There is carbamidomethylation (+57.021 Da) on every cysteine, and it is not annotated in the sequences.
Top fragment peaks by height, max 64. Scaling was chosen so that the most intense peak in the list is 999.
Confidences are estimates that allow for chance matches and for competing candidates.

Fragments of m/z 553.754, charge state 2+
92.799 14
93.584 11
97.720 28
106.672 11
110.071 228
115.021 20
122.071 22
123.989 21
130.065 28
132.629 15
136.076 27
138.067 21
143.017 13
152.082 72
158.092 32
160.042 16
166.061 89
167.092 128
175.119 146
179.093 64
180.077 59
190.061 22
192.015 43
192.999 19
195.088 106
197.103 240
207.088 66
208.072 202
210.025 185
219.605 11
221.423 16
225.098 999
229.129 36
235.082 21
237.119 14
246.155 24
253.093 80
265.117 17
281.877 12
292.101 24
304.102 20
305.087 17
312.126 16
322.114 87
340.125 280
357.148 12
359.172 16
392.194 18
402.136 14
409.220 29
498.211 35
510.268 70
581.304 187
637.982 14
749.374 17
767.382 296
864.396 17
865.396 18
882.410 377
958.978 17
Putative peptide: SHDWATYAR
Confidence: 99%
Chemical formula: C49H67N15O15
Calculated monoisotopic mass: 1105.4941 Da
Intensity explained: 70%
Bond coverage: 7 of 8
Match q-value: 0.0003
Protein: Uncharacterized protein (CHLRE_09g417100v5, A8J535)
Protein's organism: Chlamydomonas reinhardtii
Neutral mass: 1105.493 Da
Residues the ladder does not order: S1-H2
Fragment matches: 225.10 -> b2 | 882.41 -> y7 | 767.38 -> y6 | 340.13 -> b3 | 197.10 -> a2 | 110.07 -> Imm-H | 581.30 -> y5 | 175.12 -> y1 | 322.11 -> b3-H2O | 253.09 -> int HD | 510.27 -> y4 | 207.09 -> b2-H2O | 229.13 -> y2-NH3 | 158.09 -> y1-NH3 | 409.22 -> y3 | 136.08 -> Imm-Y | 246.16 -> y2 | 392.19 -> y3-NH3 | 865.40 -> y7-H2O isotope | 749.37 -> y6-H2O | 265.12 -> int TY | 864.40 -> y7-H2O | 312.13 -> a3 | 359.17 -> int WAT

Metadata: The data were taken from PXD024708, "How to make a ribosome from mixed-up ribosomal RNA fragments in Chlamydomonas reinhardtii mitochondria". The sample comes from Chlamydomonas reinhardtii. Proteins were subjected to digestion with trypsin. Data were collected on Q Exactive.